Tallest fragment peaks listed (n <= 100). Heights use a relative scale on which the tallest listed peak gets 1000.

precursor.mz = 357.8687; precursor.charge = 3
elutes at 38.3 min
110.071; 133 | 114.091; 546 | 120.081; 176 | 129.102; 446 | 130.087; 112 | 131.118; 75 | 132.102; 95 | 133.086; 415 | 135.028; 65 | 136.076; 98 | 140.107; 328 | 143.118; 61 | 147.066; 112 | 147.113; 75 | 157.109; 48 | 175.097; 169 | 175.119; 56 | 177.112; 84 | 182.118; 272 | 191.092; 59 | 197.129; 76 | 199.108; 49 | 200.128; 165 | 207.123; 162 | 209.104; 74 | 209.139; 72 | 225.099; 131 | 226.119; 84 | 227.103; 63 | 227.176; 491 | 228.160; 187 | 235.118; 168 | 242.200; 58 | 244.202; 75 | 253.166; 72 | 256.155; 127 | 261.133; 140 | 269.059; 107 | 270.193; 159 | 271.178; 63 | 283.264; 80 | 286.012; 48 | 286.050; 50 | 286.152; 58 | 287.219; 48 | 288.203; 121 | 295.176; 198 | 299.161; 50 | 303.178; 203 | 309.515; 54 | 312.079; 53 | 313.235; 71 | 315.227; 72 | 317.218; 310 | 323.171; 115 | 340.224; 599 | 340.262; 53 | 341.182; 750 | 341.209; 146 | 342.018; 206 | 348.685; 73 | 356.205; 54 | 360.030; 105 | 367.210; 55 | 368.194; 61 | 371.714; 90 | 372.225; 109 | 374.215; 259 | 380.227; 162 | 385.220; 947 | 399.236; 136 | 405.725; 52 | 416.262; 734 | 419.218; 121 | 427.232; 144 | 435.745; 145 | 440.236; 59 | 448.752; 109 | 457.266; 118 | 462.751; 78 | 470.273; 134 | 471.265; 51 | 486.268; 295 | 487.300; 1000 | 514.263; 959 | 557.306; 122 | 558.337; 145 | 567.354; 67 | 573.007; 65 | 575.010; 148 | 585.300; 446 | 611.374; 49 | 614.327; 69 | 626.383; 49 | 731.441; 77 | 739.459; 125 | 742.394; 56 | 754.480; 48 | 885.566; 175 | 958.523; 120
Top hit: RLDEAAQRL
P(correct): 0.99
PTMs: none
Mass error: +0.9 ppm
Matched intensity: 36%
Bonds covered: 7 of 8
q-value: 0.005
Protein: Pre-mRNA-splicing factor SYF1 (XAB2, Q9HCS7)
Residues: 192-200
Observed mass: 1070.584 Da
Fragment matches:
y1 132.102
y2 288.203
y3 416.262
y4 487.300
y5 558.337
b2 270.193
b3 385.220
b4 514.263
b5 585.300
y1-18 114.091
y2-17 271.178
y3-17 399.236
y4-17 470.273
b2-17 253.166
b3-18 367.210
b3-17 368.194
a2 242.200
a4 486.268
a5 557.306
int. AQR 356.205

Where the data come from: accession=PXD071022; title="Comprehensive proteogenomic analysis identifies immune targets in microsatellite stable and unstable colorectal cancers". Species sampled: Homo sapiens. A protease was not used on the sample before the peptides were measured. These spectra were measured on Orbitrap Ascend.